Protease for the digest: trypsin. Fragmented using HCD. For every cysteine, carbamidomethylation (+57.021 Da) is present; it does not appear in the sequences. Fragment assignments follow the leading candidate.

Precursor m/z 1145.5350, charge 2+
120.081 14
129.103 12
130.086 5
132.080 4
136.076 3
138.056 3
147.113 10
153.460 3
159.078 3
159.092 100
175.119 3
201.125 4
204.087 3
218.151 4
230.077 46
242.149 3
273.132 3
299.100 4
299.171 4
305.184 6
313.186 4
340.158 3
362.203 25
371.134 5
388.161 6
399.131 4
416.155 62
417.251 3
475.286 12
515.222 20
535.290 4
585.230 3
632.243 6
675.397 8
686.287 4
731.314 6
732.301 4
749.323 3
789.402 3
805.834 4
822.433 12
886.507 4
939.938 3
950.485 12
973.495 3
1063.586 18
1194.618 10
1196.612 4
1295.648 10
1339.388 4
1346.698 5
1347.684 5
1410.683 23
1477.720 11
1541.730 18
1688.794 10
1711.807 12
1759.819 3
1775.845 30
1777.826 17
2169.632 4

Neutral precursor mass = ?
In daltons, 2289.055, from (m/z − 1.00728) × 2.

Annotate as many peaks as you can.
147.113 is y1 +K, 218.151 is y2 +A, 305.184 is y3 +S, 362.203 is y4 +G, 475.286 is y5 +L, 675.397 is y7 +SI, 822.433 is y8 +M(+15.99), 950.485 is y9 +Q, 1063.586 is y10 +L, 1194.618 is y11 +M, 1295.648 is y12 +T, 1410.683 is y13 +D, 1541.730 is y14 +M, 1688.794 is y15 +F, 1775.845 is y16 +S, 230.077 is b2 +DN, 416.155 is b3 +W, 515.222 is b4 +V, 749.323 is b6 +SF, 129.103 is y1-H2O, 130.086 is y1-NH3, 201.125 is y2-NH3, 1346.698 is y13-CH4SO, 399.131 is b3-NH3, 585.230 is b5-NH3, 731.314 is b6-H2O, 732.301 is b6-NH3, 388.161 is a3, 242.149 is int. LQ, 120.081 is imm(F), 159.092 is imm(W)

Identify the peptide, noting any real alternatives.
1) DNWVSFMDTMLQM(+15.99)SILGSAK 99%

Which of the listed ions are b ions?
b2, b3, b4 and b6.

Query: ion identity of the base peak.
The ion at m/z 159.092 is imm(W), corresponding to the immonium ion of tryptophan.